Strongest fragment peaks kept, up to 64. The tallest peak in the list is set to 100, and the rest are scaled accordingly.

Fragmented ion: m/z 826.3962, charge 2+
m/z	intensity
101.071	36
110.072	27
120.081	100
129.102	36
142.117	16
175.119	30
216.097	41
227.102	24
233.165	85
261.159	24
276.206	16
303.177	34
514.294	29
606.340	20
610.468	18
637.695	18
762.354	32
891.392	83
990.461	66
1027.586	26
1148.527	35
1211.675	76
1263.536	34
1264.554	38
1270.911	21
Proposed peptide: FLQDGTVEGC(+57.02)LEQR
Confidence: 90%
Alternative assignments: none
Molecular formula: C69H110N20O25S
Intensity explained: 54%
Backbone bonds with an ion: 7 of 13
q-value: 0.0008
Protein's organism: Homo sapiens
Order taken from the database: F1-L2, Q3-D4, G5-T6, G9-E12
Peak annotations: 101.071 imm(Q), 120.081 imm(F), 175.119 y1+, 233.165 a2+, 261.159 b2+, 303.177 y2+, 762.354 y6+, 891.392 y7+, 990.461 y8+, 1148.527 y10+

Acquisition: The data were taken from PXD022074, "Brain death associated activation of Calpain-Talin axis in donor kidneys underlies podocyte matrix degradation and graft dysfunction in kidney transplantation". Sample source (organism): Homo sapiens. Recorded for this sample: run type: fraction series; material: kidney cortex biopsy, pooled; fraction: gel slice 06. The peptides result from digestion with trypsin. Instrument for these spectra: Q Exactive HF.